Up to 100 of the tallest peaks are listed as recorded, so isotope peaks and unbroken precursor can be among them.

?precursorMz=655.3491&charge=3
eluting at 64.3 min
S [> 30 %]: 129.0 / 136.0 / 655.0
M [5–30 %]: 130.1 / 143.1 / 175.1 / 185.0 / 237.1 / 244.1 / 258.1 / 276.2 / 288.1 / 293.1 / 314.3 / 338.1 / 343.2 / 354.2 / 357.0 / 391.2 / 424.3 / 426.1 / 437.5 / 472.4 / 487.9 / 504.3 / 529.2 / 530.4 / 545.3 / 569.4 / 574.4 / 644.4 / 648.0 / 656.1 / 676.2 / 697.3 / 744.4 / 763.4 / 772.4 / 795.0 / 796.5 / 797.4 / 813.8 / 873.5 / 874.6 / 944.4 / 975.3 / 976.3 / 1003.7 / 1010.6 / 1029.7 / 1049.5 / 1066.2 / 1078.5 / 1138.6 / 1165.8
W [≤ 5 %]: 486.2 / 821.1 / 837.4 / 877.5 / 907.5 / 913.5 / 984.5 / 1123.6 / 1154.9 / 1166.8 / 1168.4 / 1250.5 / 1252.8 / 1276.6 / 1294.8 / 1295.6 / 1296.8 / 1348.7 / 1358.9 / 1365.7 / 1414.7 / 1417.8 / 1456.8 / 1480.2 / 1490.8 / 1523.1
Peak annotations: y1 175.1, y2 288.1, y4 545.3, y5 644.4, y6 772.4, y7 873.5, y7^2+ 437.5, y9 1165.8, y10 1294.8, y10^2+ 648.0, y11 1365.7, y13^2+ 796.5, b2 244.1, b4 486.2, y8-H2O 984.5, b8-H2O 944.4, y14^3+ or y9-H2O^2+ 574.4, imm. Y 136.0, y9 isotope 1166.8
Match: DKEIIAEYETQVKEIR
Confidence: confident, 99%
Elemental formula: C86H142N22O30; Precursor error: -0.4 ppm; Matched intensity: 32%; Bonds covered: 12 of 15; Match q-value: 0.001; Residues whose order the peaks leave open: D1-K2, Y8-E9, K13-E14

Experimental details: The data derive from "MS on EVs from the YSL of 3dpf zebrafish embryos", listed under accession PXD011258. This sample is of Danio rerio origin. The study characterises extracellular vesicles (exosomes) in zebrafish using CD63-pHluorin as a marker. EVs from cultured zebrafish fibroblasts were profiled first. Then EVs from dissociated 3 dpf embryos expressing CD63-pHluorin in the yolk syncytial layer were enriched by GFP-trap and compared with a background pull-down from non-expressing control embryos. Proteolysis: trypsin. Instrument: LTQ Orbitrap, HCD. Fragments were measured at unit resolution, so match them within 0.5 m/z.